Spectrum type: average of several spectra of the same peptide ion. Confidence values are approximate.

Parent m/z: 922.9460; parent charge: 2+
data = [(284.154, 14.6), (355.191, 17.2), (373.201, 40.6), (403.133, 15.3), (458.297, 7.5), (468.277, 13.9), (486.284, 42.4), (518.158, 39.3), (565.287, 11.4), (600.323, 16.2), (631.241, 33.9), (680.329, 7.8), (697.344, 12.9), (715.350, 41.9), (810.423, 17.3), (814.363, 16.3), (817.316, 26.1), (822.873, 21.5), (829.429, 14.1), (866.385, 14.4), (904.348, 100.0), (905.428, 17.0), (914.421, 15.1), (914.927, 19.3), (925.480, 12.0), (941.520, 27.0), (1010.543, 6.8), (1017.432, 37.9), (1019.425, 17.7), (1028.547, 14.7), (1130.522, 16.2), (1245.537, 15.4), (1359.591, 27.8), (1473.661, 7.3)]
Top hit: ISTAINDIISWLDSHC(cam)
ID confidence: 0.99
Could also be: none
PTMs: carbamidomethylation on C16; Formula: C80H125N21O27S; Theoretical neutral mass: 1843.8774 Da; Matched intensity: 88%
Annotation: 403.133 [y3] | 518.158 [y4] | 631.241 [y5] | 817.316 [y6] | 904.348 [y7] | 1017.432 [y8] | 1130.522 [y9] | 1245.537 [y10] | 1359.591 [y11] | 822.873 [y14²⁺] | 866.385 [y15²⁺] | 373.201 [b4] | 486.284 [b5] | 600.323 [b6] | 715.350 [b7] | 941.520 [b9] | 1028.547 [b10] | 814.363 [y14-NH3²⁺] | 284.154 [b3-H2O] | 355.191 [b4-H2O] | 468.277 [b5-H2O] | 697.344 [b7-H2O] | 810.423 [b8-H2O] | 1010.543 [b10-H2O] | 458.297 [a5] | 914.421 [precursor-NH3²⁺] | 914.927 [precursor-NH3²⁺ M+1]

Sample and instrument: Derived from Zea mays. Fragmentation type: CID.